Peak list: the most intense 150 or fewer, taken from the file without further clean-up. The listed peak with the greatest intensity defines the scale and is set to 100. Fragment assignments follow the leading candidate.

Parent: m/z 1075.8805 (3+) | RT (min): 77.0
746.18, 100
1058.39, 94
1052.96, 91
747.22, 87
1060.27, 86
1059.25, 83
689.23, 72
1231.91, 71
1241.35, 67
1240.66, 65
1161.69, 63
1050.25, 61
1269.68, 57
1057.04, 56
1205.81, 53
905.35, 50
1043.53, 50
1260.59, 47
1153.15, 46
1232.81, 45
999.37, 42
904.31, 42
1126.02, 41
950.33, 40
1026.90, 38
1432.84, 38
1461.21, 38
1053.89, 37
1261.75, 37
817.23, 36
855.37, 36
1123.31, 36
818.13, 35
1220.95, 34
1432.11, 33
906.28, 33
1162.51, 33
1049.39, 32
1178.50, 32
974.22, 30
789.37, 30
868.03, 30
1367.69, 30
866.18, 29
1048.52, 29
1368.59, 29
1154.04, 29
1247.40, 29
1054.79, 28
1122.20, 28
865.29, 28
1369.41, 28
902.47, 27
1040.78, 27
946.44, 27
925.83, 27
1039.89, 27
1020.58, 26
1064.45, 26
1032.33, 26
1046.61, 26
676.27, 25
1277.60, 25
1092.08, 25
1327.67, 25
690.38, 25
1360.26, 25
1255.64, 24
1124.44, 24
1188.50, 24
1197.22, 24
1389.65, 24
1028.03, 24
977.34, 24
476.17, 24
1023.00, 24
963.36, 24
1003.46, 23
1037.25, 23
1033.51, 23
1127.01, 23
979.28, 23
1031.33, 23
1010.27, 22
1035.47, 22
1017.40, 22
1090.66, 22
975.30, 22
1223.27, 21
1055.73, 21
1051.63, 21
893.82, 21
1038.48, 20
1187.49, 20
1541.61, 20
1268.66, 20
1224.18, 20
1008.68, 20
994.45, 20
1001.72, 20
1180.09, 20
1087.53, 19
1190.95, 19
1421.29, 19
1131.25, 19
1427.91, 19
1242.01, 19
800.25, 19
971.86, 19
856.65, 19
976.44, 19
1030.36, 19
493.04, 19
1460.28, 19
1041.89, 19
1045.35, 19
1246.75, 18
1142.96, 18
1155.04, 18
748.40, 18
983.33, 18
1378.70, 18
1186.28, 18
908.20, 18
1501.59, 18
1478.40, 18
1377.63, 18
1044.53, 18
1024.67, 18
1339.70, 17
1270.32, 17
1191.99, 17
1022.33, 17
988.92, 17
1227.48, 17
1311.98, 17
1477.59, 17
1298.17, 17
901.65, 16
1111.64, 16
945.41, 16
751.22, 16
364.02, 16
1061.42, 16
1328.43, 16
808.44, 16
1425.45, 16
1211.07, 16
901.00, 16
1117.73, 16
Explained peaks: 364.02 is y3, 493.04 is y4, 689.23 is y6, 690.38 is y6 iso1, 746.18 is y7, 817.23 is y8, 904.31 is y9, 1052.96 is b19(2+), 1126.02 is b20(2+), 1161.69 is b21(2+), 1178.50 is y22(2+), 1240.66 is b23(2+), 1277.60 is b12-H2O, 1432.11 is b27(2+), 1460.28 is b28(2+)
Proposed sequence: SVYVGNIHPQVTEPLIQEVFASAGPVEGC[+57.0215]K
Chance of being right: 0.50
Runners-up: SVYVGNIHPQVTEPLLQEVFASAGPVEGC[+57.0215]K, probability 0.50
I/L variants: identical fragment masses.

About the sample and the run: Protein digestion was performed with trypsin. Dissociation method: CID. MS2 resolution: low (0.5 m/z tolerance).